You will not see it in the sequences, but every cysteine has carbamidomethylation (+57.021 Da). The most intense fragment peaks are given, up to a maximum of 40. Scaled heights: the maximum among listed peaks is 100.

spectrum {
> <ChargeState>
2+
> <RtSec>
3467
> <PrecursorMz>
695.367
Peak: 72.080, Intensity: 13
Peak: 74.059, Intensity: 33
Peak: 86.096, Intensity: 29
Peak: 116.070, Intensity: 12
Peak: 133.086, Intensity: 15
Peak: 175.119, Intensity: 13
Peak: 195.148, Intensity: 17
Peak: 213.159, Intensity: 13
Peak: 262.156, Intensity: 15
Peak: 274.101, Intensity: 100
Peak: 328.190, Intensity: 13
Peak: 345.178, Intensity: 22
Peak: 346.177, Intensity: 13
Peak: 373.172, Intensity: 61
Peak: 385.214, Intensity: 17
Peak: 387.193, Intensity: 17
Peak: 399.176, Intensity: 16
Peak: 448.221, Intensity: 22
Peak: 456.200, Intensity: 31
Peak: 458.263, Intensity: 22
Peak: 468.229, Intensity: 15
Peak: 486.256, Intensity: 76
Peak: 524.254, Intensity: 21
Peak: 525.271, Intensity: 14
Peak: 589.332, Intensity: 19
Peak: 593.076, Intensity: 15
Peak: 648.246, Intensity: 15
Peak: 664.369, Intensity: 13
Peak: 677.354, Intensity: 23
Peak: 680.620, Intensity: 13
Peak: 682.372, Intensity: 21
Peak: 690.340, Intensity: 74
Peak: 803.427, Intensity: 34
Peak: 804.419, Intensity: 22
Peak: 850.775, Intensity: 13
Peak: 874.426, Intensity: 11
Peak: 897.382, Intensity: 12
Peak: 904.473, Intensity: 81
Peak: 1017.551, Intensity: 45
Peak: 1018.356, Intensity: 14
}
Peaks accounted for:
74.059  imm(T)
86.096  imm(L/I)
175.119  y1
345.178  a3
373.172  b3
486.256  b4
682.372  b6-H2O
690.340  y6
803.427  y7
904.473  y8
1017.551  y9
Top hit: [Formyl]-SEKITITNDKGR (0.40)
Observed mass: 1388.719 Da

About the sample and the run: Sample from Morus alba. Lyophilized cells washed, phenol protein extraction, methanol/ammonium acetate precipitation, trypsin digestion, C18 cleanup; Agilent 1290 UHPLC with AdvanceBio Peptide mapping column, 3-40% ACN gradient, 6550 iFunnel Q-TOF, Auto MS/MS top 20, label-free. Conditions of this sample: material: suspension culture cells; extract: total protein, phenol extraction, tryptic digest; treatment: control (unelicited); time: 72 h. Cleavage enzyme: trypsin. Which instrument and fragmentation? 6550 iFunnel Q-TOF LC/MS and CID.